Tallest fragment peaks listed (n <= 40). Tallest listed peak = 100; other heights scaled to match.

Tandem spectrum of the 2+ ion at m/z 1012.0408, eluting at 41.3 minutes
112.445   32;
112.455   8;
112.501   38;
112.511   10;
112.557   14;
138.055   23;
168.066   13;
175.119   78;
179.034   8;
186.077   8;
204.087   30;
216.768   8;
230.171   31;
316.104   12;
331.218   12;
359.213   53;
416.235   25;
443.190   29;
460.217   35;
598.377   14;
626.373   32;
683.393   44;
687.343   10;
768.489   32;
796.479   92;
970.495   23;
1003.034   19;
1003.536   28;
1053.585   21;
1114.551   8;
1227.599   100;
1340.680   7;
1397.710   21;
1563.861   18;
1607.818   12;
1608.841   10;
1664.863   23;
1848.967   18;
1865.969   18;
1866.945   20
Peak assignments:
| m/z | ion |
|---|---|
| 1227.599 | y13 |
| 796.479 | b6 |
| 175.119 | y1 |
| 359.213 | b1 |
| 683.393 | b5 |
| 460.217 | y4 |
| 626.373 | b4 |
| 230.171 | tag ion |
| 443.190 | y4-NH3 |
| 1003.536 | prec-H2O++ iso1 |
| 416.235 | b2 |
| 970.495 | y10 |
| 1664.863 | y18 |
| 1397.710 | y15 |
| 1053.585 | b9 |
| 1003.034 | prec-H2O++ |
| 1563.861 | b15 |
| 1848.967 | b18 |
| 598.377 | a4 |
| 331.218 | a1 |
| 687.343 | y7 |
| 1114.551 | y12 |
| 1340.680 | y14 |
Interpretation: [TMT6plex]-EGPLGLP[Oxidation]GSP[Oxidation]GLGGLP[Oxidation]GDR (prob. 0.75)

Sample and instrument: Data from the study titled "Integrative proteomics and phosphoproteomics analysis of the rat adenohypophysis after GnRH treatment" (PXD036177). Derived from Rattus norvegicus. Experimental condition: material: adenohypophysis; multiplexed conditions: negative control and GnRH (gonadorelin) treated. Digestion enzyme: trypsin. Instrument: Q Exactive HF, HCD.